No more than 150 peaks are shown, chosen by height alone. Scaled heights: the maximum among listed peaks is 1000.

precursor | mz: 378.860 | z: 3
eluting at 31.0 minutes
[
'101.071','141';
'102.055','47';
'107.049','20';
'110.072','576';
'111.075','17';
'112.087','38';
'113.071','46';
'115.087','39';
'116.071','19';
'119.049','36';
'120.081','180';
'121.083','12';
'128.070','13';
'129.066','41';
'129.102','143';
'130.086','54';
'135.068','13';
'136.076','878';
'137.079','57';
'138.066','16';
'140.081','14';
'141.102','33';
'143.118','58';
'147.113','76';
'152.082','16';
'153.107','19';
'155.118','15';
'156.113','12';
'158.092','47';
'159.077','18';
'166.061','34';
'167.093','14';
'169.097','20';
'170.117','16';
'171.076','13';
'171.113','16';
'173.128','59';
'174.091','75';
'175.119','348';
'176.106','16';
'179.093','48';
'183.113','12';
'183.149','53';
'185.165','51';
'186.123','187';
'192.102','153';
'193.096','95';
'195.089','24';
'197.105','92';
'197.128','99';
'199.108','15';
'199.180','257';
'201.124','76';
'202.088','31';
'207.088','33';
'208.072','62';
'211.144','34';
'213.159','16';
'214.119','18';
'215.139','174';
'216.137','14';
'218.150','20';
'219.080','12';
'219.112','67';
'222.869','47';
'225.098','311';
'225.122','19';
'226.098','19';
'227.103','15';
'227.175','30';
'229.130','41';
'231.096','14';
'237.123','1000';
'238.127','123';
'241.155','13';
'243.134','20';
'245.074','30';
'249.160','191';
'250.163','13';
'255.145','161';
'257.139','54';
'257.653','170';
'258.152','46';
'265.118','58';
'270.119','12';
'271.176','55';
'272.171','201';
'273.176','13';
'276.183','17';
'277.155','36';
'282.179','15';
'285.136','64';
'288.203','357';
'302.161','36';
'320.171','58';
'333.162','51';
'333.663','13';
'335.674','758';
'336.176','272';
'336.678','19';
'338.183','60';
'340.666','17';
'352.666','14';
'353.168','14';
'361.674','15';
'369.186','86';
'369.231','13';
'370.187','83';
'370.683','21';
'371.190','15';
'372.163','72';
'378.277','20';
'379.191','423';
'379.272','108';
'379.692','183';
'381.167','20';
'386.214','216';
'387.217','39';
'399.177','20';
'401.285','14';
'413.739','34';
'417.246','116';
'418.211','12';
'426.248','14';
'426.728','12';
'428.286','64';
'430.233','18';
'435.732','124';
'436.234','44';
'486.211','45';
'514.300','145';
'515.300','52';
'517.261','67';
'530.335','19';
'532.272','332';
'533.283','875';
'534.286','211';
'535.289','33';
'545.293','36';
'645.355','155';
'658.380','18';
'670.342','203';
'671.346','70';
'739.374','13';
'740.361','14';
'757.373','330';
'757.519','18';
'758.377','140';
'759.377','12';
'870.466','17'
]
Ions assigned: imm. H (110.072), imm. H iso1 (111.075), imm. R-NH3 (112.087), imm. F (120.081), imm. F iso1 (121.083), imm. Y (136.076), imm. Y iso1 (137.079), y1-NH3 (158.092), int LS-CO (173.128), y1 (175.119), int LS-H2O (183.113), int SH-CO (197.105), int LS (201.124), int SH-H2O (207.088), int SH (225.098), a2 (237.123), a2 iso1 (238.127), int YL-CO (249.160), int YL-CO iso1 (250.163), y2-NH3 (255.145), int HF-CO (257.139), b2 (265.118), y2 (272.171), y2 iso1 (273.176), int YL (277.155), int HF (285.136), int LSH-H2O (320.171), y5 2+ (335.674), y5 2+ iso1 (336.176), y5 2+ iso2 (336.678), int LSH (338.183), y3-NH3 (369.186), y3 (386.214), y3 iso1 (387.217), int HFN (399.177), y7-H2O 2+ (426.728), y7 2+ (435.732), y7 2+ iso1 (436.234), int SHFN (486.211), y8 2+ (517.261), y4 (533.283), y4 iso1 (534.286), y4 iso2 (535.289), y5 (670.342), y5 iso1 (671.346), y6 (757.373), y6 iso1 (758.377), y6 iso2 (759.377)
Candidate peptides: {"TYLSHFNPR": 0.99}
Mods: none
Theoretical neutral mass: 1133.5618 Da
Backbone bonds with an ion: 8 of 8
Protein: Nicotinamide N-methyltransferase (NNMT, P40261)
Location: 10-18
Protein's organism: Homo sapiens
Order not shown by the fragments: none

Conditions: The biological source of the sample is Homo sapiens. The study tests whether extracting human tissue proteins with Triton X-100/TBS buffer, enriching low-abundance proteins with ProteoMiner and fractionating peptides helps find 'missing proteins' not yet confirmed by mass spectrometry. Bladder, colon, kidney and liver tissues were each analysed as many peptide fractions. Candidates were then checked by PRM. Sample conditions: material: liver tissue; method: LC-MS/MS, Q Exactive HF. Fragmented using HCD.